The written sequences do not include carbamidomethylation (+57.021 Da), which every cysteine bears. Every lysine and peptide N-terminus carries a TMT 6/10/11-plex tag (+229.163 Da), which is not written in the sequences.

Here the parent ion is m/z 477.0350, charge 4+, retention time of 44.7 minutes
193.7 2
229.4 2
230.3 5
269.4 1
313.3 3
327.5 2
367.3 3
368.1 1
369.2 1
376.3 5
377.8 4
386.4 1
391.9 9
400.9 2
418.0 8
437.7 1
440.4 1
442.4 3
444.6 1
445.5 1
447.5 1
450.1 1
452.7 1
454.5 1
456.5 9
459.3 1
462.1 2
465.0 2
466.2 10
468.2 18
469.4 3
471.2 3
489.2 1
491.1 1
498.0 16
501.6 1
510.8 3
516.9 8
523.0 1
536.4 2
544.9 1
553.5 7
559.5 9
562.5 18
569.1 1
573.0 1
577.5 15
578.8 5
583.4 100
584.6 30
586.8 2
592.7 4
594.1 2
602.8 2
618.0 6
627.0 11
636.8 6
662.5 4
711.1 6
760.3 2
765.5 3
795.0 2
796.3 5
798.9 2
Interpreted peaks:
m/z 193.7: b1^2
m/z 367.3: y2^2
m/z 376.3: y1
m/z 391.9: b5^2
m/z 456.5: b6^2
m/z 498.0: y4^2
m/z 562.5: y5^2
m/z 586.8: b8^2
m/z 627.0: y6^2
m/z 662.5: y7^2
m/z 711.1: y8^2
Top candidate: RVPAEECTKK (high, 99%)
Modifications: only the fixed ones
Formula: C74[13C]12H148N19[15N]3O23S
Precursor error: -0.7 ppm
Explained intensity: 22%
Bond coverage: 8 of 9
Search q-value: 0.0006
Order taken from the database: C7-T8

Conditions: Derived from Paratrimastix pyriformis. Conditions of this sample: material: cells; tmt channels: differential centrifugation subcellular fractions (LOPIT). For digestion, trypsin was used. Note that the data were acquired on Orbitrap Fusion with CID fragmentation. Expect fragment mass errors of up to 0.5 m/z.